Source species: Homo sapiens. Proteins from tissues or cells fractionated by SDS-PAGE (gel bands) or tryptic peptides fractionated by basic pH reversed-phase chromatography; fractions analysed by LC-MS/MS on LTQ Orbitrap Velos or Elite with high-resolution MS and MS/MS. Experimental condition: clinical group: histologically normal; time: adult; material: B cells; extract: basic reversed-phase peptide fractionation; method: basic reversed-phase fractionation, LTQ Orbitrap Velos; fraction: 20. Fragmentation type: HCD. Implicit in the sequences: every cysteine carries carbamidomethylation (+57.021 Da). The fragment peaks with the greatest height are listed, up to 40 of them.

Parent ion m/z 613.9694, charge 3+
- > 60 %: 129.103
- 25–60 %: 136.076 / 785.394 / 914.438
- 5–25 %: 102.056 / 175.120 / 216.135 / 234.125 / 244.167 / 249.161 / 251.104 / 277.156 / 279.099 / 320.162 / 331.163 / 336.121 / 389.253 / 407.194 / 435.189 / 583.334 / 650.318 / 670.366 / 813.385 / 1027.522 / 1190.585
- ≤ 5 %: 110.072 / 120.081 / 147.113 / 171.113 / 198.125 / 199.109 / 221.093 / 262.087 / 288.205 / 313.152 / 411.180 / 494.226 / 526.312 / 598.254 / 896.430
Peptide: SKDYGVYLEDSGHTLR
Conf.: firm, 99%
Modifications: none | Elemental formula: C80H122N22O28 | Share of listed intensity explained: 69% | Source protein: Peroxiredoxin-4 (PRDX4, Q13162) | Residues: 185-200 | Protein's organism: Homo sapiens | Observed mass: 1838.886 Da | Residues whose order the peaks leave open: S1-K2, G5-V6
Annotation:
102.056  immonium E
110.072  immonium H
136.076  immonium Y
175.120  y1
198.125  b2-H2O
199.109  b2-NH3
216.135  b2
221.093  internal YG
249.161  internal YL-CO
251.104  internal DY-CO
277.156  internal YL
279.099  internal DY
288.205  y2
313.152  b3-H2O
320.162  internal YGV
331.163  b3
336.121  internal DYG
389.253  y3
407.194  b7(2+)
435.189  internal DYGV
494.226  b4
526.312  y4
583.334  y5
650.318  b6
670.366  y6
785.394  y7
813.385  b7
896.430  y8-H2O
914.438  y8
1027.522  y9
1190.585  y10